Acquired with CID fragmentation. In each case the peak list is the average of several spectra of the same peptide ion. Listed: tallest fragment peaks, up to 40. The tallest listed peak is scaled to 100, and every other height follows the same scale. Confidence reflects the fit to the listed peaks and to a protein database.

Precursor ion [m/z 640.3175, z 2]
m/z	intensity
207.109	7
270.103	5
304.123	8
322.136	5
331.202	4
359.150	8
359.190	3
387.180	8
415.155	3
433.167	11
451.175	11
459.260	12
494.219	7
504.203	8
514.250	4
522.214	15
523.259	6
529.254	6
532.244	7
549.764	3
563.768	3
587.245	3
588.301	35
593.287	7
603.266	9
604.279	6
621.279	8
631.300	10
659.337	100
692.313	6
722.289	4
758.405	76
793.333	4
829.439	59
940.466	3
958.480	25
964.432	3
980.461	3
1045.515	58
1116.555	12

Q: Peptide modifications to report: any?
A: No modifications to list.

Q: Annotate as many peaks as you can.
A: a2 207.109; b3-H2O 304.123; b3 322.136; y3 331.202; int. ASEA 359.150; int. SEAV 387.180; b4-H2O 433.167; b4 451.175; y4 459.260; a5 494.219; b5-H2O 504.203; y10-H2O(2+) 514.250; b5 522.214; y10(2+) 523.259; y5 588.301; a6 593.287; b6-H2O 603.266; b6-H2O+i 604.279; b6 621.279; prec-H2O(2+) 631.300; y6 659.337; b7 692.313; y7 758.405; y8 829.439; y9-H2O 940.466; y9 958.480; y10 1045.515; y11 1116.555

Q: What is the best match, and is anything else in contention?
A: {"YASEAVAEQVGR": "99%"}